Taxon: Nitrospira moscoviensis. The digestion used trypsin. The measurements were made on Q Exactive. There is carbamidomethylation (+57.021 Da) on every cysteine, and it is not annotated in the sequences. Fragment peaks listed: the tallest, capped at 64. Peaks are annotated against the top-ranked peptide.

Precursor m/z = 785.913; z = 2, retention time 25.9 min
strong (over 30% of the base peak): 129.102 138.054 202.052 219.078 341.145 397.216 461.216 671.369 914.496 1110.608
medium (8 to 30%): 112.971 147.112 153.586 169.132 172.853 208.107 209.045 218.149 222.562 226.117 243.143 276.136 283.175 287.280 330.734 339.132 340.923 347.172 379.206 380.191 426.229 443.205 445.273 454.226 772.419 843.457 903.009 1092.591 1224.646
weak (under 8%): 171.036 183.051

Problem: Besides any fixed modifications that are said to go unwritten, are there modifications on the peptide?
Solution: Yes - oxidation on M2.

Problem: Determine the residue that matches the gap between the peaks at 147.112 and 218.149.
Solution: The gap amounts to 71.037; the matching residue is alanine (A) at residue mass 71.037.

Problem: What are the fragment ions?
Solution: y1 +K at 147.112, y2 +A at 218.149, y4 +NI at 445.273, y6 +PE at 671.369, y7 +T at 772.419, y8 +A at 843.457, y9 +A at 914.496, y11 +PV at 1110.608, y12 +N at 1224.646, b2 +AM(+15.99) at 219.078, b3 +K at 347.172, b4 +N at 461.216, y1-H2O at 129.102, y11-H2O at 1092.591, b3-CH4SO at 283.175, b4-CH4SO at 397.216, b4-H2O at 443.205, internal KN at 243.143, internal M(+15.99)K at 276.136, internal PEN at 341.145, internal PENI at 454.226

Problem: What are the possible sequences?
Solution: AM(+15.99)KNPVAATPENIAK, probability 0.99

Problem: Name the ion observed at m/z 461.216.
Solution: The ion b4 accounts for m/z 461.216: the first 4 residues (AMKN), charge 1+.